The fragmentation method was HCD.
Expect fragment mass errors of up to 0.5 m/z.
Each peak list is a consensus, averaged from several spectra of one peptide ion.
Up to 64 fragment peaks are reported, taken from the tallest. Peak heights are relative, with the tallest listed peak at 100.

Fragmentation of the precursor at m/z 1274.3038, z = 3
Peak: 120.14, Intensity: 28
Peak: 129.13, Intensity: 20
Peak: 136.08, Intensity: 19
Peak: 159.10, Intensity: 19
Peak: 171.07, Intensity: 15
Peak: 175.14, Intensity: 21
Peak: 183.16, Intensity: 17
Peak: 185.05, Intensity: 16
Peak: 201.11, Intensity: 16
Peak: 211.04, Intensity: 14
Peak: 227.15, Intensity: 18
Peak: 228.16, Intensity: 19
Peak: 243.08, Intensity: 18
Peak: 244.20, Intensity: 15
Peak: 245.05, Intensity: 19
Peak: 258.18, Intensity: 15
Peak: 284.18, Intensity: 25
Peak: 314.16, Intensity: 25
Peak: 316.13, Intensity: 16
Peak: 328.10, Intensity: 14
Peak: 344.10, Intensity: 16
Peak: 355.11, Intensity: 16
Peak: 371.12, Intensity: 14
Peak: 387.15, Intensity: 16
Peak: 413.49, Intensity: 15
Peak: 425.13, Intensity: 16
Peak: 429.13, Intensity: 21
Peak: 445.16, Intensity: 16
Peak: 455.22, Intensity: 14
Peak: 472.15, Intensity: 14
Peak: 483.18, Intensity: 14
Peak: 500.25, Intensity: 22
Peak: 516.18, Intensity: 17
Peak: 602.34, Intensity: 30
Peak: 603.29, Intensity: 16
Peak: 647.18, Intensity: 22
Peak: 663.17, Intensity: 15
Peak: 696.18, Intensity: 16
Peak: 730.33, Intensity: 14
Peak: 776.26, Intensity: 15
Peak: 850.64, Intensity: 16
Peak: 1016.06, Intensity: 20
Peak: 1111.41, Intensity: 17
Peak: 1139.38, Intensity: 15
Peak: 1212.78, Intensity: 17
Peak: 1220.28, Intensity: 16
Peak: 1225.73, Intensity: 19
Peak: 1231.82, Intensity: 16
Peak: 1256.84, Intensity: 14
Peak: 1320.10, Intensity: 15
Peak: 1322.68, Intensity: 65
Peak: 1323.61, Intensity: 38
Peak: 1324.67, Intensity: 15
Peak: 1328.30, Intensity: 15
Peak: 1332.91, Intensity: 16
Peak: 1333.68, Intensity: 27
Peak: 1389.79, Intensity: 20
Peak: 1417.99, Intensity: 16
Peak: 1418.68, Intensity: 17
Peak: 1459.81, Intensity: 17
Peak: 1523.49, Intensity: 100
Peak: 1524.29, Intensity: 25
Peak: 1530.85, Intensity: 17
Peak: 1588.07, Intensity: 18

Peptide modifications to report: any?
Nope.

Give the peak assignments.
175.14 -> y_1 +R; 602.34 -> y_5; 1225.73 -> y_12; 1322.68 -> y_13 +P; 1459.81 -> y_14 +H; 1530.85 -> y_15 +A; 1139.38 -> y_21 2+; 1389.79 -> y_25 2+; 1418.68 -> y_26 2+ +G; 1523.49 -> y_28 2+ +PL; 1016.06 -> y_28 3+; 1588.07 -> y_29 2+ +E; 185.05 -> b_2 +AL; 314.16 -> b_3 +E; 429.13 -> b_4 +D; 500.25 -> b_5 +A; 647.18 -> b_6 +F; 776.26 -> b_7 +E; 228.16 -> y_2-H2O; 120.14 -> imm. F; 159.10 -> imm. W; 1323.61 -> y_13 13C

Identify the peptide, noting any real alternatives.
ALEDAFEPLGISDWNSIFWVAHPGGPAILDQVEAR
Confidence: secure, 99%